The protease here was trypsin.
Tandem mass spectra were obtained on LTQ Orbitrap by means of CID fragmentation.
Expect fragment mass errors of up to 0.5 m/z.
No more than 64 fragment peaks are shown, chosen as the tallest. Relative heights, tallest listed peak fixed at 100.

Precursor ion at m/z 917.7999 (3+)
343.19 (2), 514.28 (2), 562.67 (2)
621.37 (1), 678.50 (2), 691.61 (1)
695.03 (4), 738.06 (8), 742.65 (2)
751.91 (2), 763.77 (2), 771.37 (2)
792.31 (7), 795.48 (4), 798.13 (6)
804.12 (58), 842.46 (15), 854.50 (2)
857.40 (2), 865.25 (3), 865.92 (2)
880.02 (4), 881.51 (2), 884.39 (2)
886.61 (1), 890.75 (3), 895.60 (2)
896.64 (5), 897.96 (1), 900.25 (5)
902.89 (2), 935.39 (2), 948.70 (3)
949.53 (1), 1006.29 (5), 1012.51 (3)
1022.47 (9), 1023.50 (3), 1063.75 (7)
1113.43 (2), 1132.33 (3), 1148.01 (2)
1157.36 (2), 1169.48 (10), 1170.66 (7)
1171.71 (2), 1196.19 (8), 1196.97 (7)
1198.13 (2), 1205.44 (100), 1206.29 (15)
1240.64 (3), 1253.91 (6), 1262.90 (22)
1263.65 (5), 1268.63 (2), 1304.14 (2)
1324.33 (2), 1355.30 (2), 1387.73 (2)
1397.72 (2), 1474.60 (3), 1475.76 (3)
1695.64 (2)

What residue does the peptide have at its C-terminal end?
Lysine, i.e. K.

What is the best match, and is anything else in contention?
NLDPSVDDEKLKEVFSPFGEVTSAK - 99%

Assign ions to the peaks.
y22++ (1205.44), y22+++ (804.12), y23++ (1262.90), y23+++ (842.46), y11 (1169.48), y10 (1022.47), y22-H2O++ (1196.19), y11 M+1 (1170.66), y19++ (1063.75), y18++ (1006.29), y24+++ (880.02), y10 M+1 (1023.50), y13 (1397.72), b10 (1113.43), y12 (1268.63), b3 (343.19)

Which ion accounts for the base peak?
Peak m/z 1205.44 -> y22++: the last 22 residues (PSVDDEKLKEVFSPFGEVTSAK), charge 2+.

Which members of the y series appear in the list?
y10, y11, y12, y13, y18, y19, y22, y23 and y24.